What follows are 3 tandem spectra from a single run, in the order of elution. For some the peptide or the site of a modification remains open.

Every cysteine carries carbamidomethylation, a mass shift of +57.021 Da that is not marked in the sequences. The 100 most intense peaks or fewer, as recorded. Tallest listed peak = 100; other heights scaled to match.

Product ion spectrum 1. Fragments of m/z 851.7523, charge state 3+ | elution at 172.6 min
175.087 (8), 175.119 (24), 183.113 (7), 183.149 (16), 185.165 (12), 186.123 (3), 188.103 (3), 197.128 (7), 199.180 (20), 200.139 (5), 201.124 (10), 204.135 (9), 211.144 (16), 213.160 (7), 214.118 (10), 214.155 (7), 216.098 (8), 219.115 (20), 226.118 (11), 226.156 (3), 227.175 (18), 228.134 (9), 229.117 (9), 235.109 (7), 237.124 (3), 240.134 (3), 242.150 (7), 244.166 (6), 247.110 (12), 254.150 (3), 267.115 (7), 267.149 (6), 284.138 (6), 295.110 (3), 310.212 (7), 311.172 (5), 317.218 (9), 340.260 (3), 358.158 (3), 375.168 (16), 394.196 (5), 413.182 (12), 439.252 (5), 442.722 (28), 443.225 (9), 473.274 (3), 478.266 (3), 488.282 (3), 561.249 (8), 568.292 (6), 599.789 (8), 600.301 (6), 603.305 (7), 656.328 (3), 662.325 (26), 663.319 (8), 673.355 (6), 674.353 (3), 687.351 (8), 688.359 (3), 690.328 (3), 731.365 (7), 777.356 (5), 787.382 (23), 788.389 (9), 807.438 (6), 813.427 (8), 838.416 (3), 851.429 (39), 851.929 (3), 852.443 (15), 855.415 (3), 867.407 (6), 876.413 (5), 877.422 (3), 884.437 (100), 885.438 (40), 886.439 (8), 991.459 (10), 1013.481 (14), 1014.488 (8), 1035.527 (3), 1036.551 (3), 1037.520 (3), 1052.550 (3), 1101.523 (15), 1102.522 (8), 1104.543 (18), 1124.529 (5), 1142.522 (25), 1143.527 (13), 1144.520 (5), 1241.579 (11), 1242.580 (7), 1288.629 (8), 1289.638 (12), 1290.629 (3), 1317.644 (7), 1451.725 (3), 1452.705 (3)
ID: M[Oxidation]VQWKPWEPLVEEPPSNQWR picked at isotope +1
Est. probability: 99%
Other candidates: none found
Molecular formula: C118H170N30O32S; Explained intensity: 58%; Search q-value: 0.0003; Protein match: NADH dehydrogenase [ubiquinone] 1 alpha subcomplex subunit 5 (B5FYU0); Location: 94-113; Neutral mass: 2552.235 Da (M+1 peak)
Marked peaks: {"884.44": "y_7", "885.44": "y_7 isotope", "442.72": "y_7^2", "1142.52": "y_9", "175.12": "y_1", "787.38": "y_6", "219.12": "a_2", "211.14": "int(PL)", "375.17": "b_3", "183.15": "int(PL-28)", "1101.52": "b_8", "1013.48": "y_8", "1143.53": "y_9 isotope", "247.11": "b_2", "185.17": "int(LV-28)", "413.18": "int(PWE)", "1241.58": "y_10", "201.12": "int(VE-28)", "229.12": "int(VE)", "443.23": "y_7^2 isotope", "228.13": "int(VQ)", "788.39": "y_6 isotope", "886.44": "y_7 2nd isotope", "561.25": "b_4", "1014.49": "y_8 isotope", "1102.52": "b_8 isotope", "599.79": "b_9^2", "213.16": "int(LV)", "310.21": "int(PLV)", "603.31": "y_4", "183.11": "b_2-64", "1242.58": "y_10 isotope", "284.14": "int(PW)", "867.41": "y_7-17", "394.20": "y_6^2", "439.25": "int(EPLV)", "311.17": "b_3-64", "200.14": "int(VQ-28)", "1037.52": "b_8-64", "1451.73": "y_12", "358.16": "int(VEE)", "656.33": "b_10^2", "690.33": "y_5", "226.16": "int(KP)"}

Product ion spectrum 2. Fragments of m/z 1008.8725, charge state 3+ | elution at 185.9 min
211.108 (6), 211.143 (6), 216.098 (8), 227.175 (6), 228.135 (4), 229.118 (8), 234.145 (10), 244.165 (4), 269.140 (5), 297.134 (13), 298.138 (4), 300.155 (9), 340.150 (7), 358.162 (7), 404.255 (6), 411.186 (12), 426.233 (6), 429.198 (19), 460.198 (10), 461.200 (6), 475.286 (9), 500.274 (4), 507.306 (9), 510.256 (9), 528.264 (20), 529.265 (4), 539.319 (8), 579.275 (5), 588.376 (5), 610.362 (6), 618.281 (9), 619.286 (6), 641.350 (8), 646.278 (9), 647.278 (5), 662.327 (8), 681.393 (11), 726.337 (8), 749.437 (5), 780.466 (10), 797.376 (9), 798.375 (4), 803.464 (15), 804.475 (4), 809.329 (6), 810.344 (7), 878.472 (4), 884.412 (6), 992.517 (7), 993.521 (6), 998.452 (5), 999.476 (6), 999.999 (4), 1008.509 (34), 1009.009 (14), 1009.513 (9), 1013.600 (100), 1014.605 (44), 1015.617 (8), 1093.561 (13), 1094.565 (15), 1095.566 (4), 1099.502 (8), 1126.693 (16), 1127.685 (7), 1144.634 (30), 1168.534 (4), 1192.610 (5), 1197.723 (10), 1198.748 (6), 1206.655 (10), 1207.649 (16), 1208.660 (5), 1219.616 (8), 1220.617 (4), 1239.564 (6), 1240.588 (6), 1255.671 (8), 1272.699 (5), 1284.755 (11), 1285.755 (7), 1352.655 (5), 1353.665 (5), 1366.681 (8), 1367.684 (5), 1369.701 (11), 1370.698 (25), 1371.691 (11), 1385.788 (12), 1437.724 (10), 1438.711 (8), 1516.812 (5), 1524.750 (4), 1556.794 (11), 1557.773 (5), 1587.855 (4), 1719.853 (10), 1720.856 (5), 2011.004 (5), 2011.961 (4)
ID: EVEAVIPAHCIFASNTSALPISQIAAVSK picked at isotope +1
Est. probability: 95%
Other candidates: none found
Molecular formula: C134H219N35O42S; Explained intensity: 47%; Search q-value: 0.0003; Neutral mass: 3023.596 Da (M+1 peak)
Marked peaks: {"1013.60": "y_10", "1014.61": "y_10 isotope", "528.26": "b_5", "429.20": "b_4", "1126.69": "y_11", "803.46": "y_8", "411.19": "b_4-18", "1385.79": "y_14", "1284.76": "y_13", "234.15": "y_2", "1437.72": "b_13", "1197.72": "y_12", "507.31": "y_10^2", "475.29": "y_5", "300.16": "int(VEA)", "510.26": "b_5-18", "726.34": "int(PAHCIF)", "539.32": "int(PISQI)", "641.35": "b_6", "216.10": "int(NT)", "229.12": "b_2", "1366.68": "b_12", "1219.62": "b_11", "1285.76": "y_13 isotope", "358.16": "b_3", "340.15": "b_3-18", "211.14": "int(IP)", "426.23": "int(PISQ)", "404.26": "y_4", "211.11": "b_2-18", "579.28": "int(PAHCI)", "2011.00": "b_19", "588.38": "y_6", "1367.68": "b_12 isotope", "500.27": "a_5", "1220.62": "b_11 isotope", "529.27": "b_5 isotope", "1524.75": "b_14"}

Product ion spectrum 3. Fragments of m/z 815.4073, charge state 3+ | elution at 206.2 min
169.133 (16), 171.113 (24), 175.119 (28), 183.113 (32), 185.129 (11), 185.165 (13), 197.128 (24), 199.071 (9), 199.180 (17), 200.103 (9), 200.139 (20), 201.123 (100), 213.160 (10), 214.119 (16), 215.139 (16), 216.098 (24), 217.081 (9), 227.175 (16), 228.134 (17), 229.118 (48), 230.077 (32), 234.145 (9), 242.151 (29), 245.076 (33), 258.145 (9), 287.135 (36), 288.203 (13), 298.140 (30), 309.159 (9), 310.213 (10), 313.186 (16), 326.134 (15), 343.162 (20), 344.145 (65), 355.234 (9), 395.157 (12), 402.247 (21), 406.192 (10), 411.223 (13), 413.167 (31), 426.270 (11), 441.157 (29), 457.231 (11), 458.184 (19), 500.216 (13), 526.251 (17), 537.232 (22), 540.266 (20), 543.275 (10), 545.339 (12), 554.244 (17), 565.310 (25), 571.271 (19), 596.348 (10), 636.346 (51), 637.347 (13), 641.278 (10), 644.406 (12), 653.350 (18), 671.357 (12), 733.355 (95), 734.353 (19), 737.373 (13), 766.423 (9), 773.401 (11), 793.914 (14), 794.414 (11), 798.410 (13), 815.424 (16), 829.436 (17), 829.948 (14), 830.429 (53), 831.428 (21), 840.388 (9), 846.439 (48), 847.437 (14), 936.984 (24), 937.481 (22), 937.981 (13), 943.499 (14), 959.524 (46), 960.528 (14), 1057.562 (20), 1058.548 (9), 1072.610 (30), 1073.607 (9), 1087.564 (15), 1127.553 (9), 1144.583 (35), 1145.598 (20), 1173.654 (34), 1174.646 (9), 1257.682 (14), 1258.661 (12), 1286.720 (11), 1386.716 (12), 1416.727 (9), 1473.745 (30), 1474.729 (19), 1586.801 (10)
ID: no peptide assigned
Neutral mass: 2443.200 Da

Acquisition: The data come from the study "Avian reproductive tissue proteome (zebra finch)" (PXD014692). Sample source (organism): Taeniopygia guttata. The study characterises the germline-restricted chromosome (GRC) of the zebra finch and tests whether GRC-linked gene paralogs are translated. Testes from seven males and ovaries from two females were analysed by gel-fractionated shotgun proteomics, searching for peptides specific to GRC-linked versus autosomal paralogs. Gonads dounced in RIPA buffer, 150 µg protein run on NuPAGE gel, 4 molecular-weight fractions per sample, in-gel trypsin digestion, StageTip desalting; EASY-nLC 1200 C18 215-min gradient, Q Exactive HF Top20 DDA, MaxQuant LFQ. Experimental condition: run type: fraction series; extract: RIPA buffer protein extract, SDS-PAGE in-gel tryptic digest. The protease here was trypsin. Acquired with HCD fragmentation.